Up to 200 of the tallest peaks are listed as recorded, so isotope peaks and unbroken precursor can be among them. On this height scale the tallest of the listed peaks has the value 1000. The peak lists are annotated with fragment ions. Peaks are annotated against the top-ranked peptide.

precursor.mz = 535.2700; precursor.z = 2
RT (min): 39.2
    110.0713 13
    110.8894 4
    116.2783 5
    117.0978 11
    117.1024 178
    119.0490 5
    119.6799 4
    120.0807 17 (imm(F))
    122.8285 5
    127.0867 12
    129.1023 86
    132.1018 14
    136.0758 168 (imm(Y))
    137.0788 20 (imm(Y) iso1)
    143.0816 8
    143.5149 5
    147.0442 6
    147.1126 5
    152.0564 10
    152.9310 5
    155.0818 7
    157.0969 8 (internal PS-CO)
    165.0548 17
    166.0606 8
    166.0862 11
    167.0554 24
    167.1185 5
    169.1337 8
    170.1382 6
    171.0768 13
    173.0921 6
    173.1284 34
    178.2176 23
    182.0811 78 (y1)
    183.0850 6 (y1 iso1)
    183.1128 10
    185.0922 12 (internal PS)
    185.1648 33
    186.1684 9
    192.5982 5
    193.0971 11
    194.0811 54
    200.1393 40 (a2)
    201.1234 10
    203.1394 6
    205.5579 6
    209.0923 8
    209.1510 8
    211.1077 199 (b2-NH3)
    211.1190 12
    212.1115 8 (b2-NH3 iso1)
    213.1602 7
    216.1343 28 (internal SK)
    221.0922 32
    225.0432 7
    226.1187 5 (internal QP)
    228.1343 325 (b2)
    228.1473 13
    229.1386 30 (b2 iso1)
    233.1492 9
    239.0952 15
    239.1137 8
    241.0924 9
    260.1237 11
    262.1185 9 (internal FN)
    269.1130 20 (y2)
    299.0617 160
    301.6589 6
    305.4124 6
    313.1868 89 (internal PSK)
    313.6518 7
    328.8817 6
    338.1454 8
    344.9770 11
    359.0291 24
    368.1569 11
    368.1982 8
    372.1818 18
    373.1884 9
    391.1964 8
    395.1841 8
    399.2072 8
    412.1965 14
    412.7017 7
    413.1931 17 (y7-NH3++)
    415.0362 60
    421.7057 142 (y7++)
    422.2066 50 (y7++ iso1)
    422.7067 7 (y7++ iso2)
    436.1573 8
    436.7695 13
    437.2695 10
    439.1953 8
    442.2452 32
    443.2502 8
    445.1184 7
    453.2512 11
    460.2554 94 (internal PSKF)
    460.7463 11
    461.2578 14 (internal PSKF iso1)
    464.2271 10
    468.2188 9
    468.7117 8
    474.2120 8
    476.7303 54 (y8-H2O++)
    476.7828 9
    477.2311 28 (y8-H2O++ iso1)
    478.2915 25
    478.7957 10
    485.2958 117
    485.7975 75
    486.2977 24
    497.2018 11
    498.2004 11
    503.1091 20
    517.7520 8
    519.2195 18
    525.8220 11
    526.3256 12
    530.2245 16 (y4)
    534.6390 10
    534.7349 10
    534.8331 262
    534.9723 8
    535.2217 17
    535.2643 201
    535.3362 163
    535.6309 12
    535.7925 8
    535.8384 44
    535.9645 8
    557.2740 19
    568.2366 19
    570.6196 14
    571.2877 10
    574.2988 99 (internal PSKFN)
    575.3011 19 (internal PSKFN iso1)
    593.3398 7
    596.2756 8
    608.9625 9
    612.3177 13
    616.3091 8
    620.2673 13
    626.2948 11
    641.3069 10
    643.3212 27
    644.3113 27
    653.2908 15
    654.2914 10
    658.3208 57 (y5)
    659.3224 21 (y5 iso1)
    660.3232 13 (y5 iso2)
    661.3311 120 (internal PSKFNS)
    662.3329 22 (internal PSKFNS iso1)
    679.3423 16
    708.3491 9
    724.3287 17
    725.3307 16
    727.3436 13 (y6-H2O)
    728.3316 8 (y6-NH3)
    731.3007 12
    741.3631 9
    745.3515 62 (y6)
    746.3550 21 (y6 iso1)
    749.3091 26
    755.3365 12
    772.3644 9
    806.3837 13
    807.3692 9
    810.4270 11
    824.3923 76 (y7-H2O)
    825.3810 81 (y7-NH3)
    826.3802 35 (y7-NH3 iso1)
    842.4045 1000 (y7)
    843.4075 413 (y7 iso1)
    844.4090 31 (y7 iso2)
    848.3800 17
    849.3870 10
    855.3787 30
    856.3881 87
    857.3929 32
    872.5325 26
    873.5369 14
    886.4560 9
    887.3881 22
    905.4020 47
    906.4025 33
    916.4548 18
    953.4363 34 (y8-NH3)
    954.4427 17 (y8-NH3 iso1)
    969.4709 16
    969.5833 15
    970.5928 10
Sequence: VQPSKFNSY
Confidence in the match: 0.99
Monoisotopic mass: 1068.5240 Da
Error: +1.3 ppm
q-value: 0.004
Source protein: Lysine-specific demethylase 5C (KDM5C, P41229)
Location: 201-209
Organism: Homo sapiens

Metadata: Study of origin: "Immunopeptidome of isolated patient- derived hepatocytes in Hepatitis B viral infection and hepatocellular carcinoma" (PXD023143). This one is from Homo sapiens. Conditions of this sample: extract: HLA-I bound peptides (immunoprecipitation). Enzyme field: none; sample not digested. How were the spectra acquired? On Orbitrap Fusion Lumos, using HCD.